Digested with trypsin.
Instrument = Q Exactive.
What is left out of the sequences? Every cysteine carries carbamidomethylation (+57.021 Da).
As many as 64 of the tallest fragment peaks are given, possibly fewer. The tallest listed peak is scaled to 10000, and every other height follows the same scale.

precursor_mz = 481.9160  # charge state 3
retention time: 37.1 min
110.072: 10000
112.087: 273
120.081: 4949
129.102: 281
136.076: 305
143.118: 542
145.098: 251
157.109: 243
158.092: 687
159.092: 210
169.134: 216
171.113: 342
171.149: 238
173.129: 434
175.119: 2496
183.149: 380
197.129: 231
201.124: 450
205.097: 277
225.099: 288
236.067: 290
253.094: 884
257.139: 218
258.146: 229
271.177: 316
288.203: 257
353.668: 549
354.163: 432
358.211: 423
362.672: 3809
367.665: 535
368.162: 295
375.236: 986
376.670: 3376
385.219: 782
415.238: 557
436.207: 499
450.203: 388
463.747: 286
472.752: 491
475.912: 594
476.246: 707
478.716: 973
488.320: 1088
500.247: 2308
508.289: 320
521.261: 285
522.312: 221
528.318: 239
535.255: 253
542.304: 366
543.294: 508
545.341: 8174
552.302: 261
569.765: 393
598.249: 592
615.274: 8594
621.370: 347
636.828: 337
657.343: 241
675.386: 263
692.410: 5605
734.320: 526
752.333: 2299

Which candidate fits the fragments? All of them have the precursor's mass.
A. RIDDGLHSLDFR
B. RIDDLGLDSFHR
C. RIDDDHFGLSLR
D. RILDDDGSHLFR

RIDDDHFGLSLR, choice C. Matched b and y ions by option: 4 for A, 4 for B, 16 for C and 1 for D.

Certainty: near certain, 99%
Fragment annotation: 175.119 -> y1, 288.203 -> y2, 375.236 -> y3, 488.320 -> y4, 545.341 -> y5, 692.410 -> y6, 415.238 -> y7^2, 472.752 -> y8^2, 385.219 -> b3, 500.247 -> b4, 615.274 -> b5, 752.333 -> b6, 376.670 -> b6^2, 450.203 -> b7^2, 478.716 -> b8^2, 535.255 -> b9^2, 157.109 -> y1-18, 158.092 -> y1-17, 271.177 -> y2-17, 358.211 -> y3-17, 528.318 -> y5-17, 675.386 -> y6-17, 463.747 -> y8-18^2, 521.261 -> y9-18^2, 598.249 -> b5-17, 734.320 -> b6-18, 367.665 -> b6-18^2, 569.765 -> b10-18^2, 475.912 -> precursor-18^3, 476.246 -> precursor-17^3, 143.118 -> int(GL-28), 171.113 -> int(GL), 173.129 -> int(LS-28), 201.124 -> int(LS), 205.097 -> int(FG), 225.099 -> int(DH-28), 253.094 -> int(DH), 258.146 -> int(GLS), 110.072 -> H immonium, 112.087 -> R-17 immonium, 120.081 -> F immonium